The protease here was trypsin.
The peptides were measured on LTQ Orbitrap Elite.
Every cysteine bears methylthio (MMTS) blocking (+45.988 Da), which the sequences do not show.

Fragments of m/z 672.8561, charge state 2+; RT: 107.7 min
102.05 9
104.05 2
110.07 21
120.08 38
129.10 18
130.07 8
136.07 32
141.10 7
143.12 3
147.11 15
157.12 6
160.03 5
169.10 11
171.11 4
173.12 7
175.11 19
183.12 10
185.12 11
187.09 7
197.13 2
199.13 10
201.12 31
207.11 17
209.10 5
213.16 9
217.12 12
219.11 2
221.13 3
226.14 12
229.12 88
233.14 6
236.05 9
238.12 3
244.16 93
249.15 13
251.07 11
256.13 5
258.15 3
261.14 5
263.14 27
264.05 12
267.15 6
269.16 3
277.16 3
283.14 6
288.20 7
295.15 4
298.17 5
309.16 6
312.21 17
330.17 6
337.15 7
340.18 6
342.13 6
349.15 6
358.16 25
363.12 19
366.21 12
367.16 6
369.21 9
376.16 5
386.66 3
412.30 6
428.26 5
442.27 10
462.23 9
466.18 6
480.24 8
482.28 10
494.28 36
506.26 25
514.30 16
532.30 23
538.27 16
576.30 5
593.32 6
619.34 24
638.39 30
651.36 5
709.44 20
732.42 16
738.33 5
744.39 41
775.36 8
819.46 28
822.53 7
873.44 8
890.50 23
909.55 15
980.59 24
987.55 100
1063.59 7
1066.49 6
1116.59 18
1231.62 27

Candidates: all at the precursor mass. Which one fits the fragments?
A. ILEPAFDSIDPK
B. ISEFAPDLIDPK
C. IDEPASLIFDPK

Select C (IDEPASLIFDPK). Matched b and y ion counts: 4 for A, 6 for B and 13 for C.

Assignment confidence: high
Ion assignments: y1 +K at 147.11 | y2 +P at 244.16 | y4 +FD at 506.26 | y5 +I at 619.34 | y6 +L at 732.42 | y7 +S at 819.46 | y8 +A at 890.50 | y9 +P at 987.55 | y9^2 at 494.28 | y10 +E at 1116.59 | y11 +D at 1231.62 | b2 +ID at 229.12 | b3 +E at 358.16 | a2 at 201.12 | a3 at 330.17 | PAS-H2O internal at 238.12 | PAS internal at 256.13 | DEP internal at 342.13 | PASL internal at 369.21 | imm(E) at 102.05 | imm(F) at 120.08